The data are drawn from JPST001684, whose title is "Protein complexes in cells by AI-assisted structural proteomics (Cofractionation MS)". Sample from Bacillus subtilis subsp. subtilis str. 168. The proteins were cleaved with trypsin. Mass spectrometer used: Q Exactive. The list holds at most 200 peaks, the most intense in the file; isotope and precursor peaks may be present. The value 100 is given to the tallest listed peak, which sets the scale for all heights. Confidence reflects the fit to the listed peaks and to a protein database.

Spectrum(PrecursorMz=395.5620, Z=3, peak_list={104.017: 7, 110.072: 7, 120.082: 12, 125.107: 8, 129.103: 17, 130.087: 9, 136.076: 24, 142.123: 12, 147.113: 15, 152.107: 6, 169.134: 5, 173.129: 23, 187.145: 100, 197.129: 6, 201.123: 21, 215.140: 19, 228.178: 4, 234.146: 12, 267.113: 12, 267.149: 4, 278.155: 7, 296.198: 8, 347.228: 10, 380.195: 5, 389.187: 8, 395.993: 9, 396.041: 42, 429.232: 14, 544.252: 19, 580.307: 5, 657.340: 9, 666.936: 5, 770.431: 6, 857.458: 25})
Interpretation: LTLSLIHEMK (0.99)
Molecular formula: C53H93N13O15S
Monoisotopic mass: 1183.6635 Da
Mass error: +0.6 ppm
Bonds covered: 7 of 9
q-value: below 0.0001
From protein: 3-ketoacyl-CoA thiolase (fadA, O32177)
Protein's organism: Bacillus subtilis
Observed mass: 1183.664 Da
Residues the ladder does not order: L1-T2, H7-E8
What each peak is: [(110.072, "imm. H"), (129.103, "y1-H2O"), (130.087, "y1-NH3"), (147.113, "y1"), (173.129, "internal LS-CO"), (187.145, "a2"), (197.129, "b2-H2O"), (201.123, "internal LS"), (215.140, "b2"), (278.155, "y2"), (380.195, "internal IHE"), (389.187, "y3-H2O"), (429.232, "y7 2+"), (544.252, "y4"), (657.340, "y5"), (770.431, "y6"), (857.458, "y7")]